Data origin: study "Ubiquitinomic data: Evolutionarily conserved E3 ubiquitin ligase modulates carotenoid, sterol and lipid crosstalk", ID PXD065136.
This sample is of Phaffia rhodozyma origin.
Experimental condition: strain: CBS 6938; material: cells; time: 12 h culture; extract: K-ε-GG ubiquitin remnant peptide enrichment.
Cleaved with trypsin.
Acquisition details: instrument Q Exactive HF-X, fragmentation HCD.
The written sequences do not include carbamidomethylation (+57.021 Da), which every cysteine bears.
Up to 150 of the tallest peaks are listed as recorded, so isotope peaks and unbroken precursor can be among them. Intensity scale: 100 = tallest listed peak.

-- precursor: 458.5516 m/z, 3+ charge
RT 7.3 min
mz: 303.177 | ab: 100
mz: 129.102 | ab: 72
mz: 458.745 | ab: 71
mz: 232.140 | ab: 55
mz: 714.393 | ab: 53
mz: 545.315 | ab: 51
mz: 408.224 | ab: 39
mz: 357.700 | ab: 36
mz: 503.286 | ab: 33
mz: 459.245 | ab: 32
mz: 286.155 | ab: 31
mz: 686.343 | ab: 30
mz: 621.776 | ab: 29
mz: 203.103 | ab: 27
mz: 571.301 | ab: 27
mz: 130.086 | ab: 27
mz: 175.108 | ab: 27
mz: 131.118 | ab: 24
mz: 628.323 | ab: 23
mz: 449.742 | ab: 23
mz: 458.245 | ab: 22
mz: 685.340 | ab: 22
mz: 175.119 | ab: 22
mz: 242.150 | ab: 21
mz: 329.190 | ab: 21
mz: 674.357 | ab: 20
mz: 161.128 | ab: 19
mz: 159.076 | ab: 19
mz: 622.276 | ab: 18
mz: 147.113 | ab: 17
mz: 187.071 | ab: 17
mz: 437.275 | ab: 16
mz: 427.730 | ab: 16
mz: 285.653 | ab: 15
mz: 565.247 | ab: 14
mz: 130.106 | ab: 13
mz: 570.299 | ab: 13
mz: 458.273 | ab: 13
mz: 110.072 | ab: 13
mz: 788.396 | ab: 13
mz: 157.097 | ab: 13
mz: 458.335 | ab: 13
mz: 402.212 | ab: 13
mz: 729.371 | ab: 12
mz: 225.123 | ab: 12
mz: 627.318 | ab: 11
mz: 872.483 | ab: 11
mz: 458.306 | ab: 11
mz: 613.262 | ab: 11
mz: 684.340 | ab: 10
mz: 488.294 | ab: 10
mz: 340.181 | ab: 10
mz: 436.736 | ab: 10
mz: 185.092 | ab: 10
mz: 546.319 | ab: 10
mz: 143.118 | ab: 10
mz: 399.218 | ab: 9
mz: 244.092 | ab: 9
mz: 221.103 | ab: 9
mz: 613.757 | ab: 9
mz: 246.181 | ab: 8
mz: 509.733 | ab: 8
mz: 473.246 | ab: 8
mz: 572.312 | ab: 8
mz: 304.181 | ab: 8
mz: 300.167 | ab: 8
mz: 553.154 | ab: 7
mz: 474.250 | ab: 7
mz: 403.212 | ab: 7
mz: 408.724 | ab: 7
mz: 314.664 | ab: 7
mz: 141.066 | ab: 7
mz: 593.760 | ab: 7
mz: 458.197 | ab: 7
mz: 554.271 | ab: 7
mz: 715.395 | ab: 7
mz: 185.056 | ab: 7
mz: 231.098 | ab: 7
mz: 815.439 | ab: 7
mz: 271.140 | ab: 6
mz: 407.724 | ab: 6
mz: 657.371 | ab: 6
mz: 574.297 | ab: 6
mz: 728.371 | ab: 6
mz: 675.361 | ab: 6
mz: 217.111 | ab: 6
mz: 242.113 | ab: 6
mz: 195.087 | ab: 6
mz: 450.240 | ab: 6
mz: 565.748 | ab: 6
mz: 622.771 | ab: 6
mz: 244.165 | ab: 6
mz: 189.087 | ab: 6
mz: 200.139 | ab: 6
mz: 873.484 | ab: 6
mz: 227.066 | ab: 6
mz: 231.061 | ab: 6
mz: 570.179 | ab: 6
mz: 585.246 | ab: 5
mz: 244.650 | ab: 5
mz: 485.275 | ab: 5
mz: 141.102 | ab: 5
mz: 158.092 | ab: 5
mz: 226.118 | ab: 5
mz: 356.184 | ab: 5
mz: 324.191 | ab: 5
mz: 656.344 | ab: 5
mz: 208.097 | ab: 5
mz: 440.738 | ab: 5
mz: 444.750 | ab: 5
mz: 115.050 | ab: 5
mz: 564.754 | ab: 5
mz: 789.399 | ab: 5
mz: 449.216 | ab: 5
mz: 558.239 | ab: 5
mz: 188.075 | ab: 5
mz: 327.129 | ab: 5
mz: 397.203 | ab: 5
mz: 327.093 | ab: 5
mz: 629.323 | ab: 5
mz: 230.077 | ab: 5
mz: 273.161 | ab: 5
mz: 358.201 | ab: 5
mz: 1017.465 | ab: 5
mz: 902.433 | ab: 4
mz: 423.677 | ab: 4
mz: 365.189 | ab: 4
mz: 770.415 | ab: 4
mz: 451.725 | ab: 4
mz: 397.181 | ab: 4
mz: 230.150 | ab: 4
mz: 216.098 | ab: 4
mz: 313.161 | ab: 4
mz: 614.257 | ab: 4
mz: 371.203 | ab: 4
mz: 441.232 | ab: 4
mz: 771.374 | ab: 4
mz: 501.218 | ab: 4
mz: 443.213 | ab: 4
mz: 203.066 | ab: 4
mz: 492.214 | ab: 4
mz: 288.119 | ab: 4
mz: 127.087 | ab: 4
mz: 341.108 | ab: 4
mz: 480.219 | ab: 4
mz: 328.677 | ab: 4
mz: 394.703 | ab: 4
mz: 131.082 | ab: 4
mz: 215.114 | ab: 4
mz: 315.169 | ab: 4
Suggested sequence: IQDDNNEK(gg)AGR
Conf.: 99%
Modifications: a diglycine remnant of ubiquitin on K8; Matched intensity: 23%; Bonds covered: 9 of 10; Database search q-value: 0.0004; Protein match: alpha-1,3-glucan synthase (A0A0F7SRN7); Location: 1143-1153; Order not shown by the fragments: I1-Q2
Marked peaks: 158.092 y1-NH3, 175.119 y1, 215.114 y2-NH3, 225.123 b2-NH3, 232.140 y2, 242.150 b2, 273.161 y4^2, 303.177 y3, 304.181 y3 iso1, 328.677 y5-H2O^2, 371.203 internal K(gg)AG, 394.703 y6^2, 443.213 y7-NH3^2, 451.725 y7^2, 545.315 y4, 546.319 y4 iso1, 558.239 y9-NH3^2, 621.776 y10-H2O^2, 622.276 y10-H2O^2 iso1, 656.344 y5-H2O, 674.357 y5, 675.361 y5 iso1, 771.374 y6-NH3, 788.396 y6, 789.399 y6 iso1, 1017.465 y8